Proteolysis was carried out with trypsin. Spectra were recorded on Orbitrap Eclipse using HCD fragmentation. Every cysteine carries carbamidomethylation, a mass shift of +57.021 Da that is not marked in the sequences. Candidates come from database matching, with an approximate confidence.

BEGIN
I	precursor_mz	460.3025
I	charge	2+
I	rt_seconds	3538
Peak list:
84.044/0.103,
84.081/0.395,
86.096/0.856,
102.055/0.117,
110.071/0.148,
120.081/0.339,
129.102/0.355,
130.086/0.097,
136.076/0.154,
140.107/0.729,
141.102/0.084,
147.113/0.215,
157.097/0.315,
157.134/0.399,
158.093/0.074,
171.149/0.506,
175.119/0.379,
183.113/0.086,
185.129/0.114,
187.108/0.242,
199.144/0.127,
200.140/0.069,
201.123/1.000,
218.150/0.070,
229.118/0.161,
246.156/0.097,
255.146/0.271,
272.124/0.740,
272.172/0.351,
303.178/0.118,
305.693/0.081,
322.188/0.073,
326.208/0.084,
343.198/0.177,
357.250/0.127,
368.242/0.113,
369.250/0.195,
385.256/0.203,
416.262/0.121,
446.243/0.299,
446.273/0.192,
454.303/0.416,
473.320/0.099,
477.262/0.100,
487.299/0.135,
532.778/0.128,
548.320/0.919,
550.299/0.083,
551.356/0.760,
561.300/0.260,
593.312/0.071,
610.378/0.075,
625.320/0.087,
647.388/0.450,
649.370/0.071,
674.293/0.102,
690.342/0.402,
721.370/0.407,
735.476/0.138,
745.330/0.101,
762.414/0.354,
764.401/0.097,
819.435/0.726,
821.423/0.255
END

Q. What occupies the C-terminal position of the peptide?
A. Lysine, i.e. K.

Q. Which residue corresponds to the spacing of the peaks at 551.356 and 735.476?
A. The step is 184.120; lysine (K) with propionylation has residue mass 184.121 and matches it.

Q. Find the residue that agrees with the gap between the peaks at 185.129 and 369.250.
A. The two peaks differ by 184.121; this matches lysine (K) with propionylation, residue mass 184.121.

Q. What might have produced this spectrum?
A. ALK[+56.0262]PPPIK - 90%

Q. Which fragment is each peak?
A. 147.11 [y1]; 357.25 [y3]; 454.30 [y4]; 551.36 [y5]; 735.48 [y6]; 368.24 [y6++]; 185.13 [b2]; 369.25 [b3]; 129.10 [y1-H2O]; 130.09 [y1-NH3]; 157.13 [a2]; 84.08 [Imm-K-NH3]; 86.10 [Imm-L/I]

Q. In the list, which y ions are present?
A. y1, y3, y4, y5 and y6.

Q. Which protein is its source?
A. X-ray repair cross-complementing protein 6 (XRCC6, P12956, Homo sapiens), residues 280 to 287.

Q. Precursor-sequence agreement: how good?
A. Theoretical m/z = 460.3024, thus error = +0.2 ppm.